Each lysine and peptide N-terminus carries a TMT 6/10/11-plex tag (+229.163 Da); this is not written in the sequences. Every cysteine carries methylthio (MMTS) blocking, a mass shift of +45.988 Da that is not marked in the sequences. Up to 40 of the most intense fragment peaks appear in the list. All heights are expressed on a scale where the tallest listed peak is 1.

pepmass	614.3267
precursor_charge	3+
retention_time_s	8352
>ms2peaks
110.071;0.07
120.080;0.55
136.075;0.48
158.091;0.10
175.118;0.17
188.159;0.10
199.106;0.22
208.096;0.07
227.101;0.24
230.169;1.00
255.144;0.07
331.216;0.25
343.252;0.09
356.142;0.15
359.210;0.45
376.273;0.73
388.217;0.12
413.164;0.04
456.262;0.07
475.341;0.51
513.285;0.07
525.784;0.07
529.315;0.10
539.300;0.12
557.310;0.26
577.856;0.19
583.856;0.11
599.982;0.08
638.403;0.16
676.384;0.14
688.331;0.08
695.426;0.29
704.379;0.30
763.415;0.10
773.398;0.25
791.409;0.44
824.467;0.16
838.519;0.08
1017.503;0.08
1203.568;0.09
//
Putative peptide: EPTFSPEEGYVK 0.99
Modified residues: only the fixed ones
Bonds covered: 10 of 11
Species: Rattus norvegicus
Order not shown by the fragments: P6-E7
Peak identities: imm(F) at 120.08; imm(Y) at 136.08; internal PT at 199.11; internal PE at 227.10; intact tag at 230.17; a1 at 331.22; internal PEE at 356.14; b1 at 359.21; y1 at 376.27; internal PEEG at 413.16; b2 at 456.26; y2 at 475.34; y7²⁺ at 525.78; a3 at 529.32; b3-H2O at 539.30; b3 at 557.31; y3 at 638.40; a4 at 676.38; y4 at 695.43; b4 at 704.38; a5 at 763.42; b5-H2O at 773.40; b5 at 791.41; y5 at 824.47; b7 at 1017.50; b9 at 1203.57

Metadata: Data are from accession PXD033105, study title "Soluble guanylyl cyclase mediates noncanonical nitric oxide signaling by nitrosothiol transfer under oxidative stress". Species in the dataset: Mus musculus and Rattus norvegicus. The digesting enzyme was trypsin. MS instrument: Q Exactive HF.